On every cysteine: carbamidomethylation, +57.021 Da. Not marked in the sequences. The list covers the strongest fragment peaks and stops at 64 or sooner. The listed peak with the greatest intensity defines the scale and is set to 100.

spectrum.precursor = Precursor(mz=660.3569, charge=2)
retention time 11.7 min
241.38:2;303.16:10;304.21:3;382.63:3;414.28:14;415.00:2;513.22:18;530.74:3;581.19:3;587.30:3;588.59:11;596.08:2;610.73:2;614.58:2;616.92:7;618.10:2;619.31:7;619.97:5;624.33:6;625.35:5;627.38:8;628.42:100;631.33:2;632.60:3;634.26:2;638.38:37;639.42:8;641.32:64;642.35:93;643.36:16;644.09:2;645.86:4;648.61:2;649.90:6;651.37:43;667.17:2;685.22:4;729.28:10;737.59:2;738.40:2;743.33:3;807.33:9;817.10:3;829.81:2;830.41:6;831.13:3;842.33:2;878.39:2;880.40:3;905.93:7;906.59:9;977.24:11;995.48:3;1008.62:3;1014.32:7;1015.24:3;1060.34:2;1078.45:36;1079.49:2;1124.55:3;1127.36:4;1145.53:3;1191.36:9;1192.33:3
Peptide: KITM[+15.9949]TSEVPAAR [almost certain, 99%]
PTMs: oxidation on M4; Formula: C55H98N16O19S; Calculated mass: 1318.6915 Da; Intensity explained: 44%; Backbone bonds with an ion: 9 of 11; Organism: Trichococcus patagoniensis
Fragment assignments: 414.28 [y4], 513.22 [y5], 624.33 [y6-18], 642.35 [y6], 643.36 [y6 isotope], 651.37 [precursor-18^2+], 729.28 [y7], 807.33 [b7], 830.41 [y8], 878.39 [a8], 906.59 [b8], 977.24 [y9], 1078.45 [y10], 1079.49 [y10 isotope], 1145.53 [b11], 1191.36 [y11], 1192.33 [y11 isotope]

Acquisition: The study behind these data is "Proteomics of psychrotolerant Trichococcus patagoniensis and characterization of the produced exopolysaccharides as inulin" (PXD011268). The analysed material came from Trichococcus patagoniensis. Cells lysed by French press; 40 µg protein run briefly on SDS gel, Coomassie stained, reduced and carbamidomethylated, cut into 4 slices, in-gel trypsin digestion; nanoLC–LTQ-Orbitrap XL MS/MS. The protease used was trypsin. The peptide ions were fragmented by CID. The fragment scans are low resolution (about ±0.5 m/z).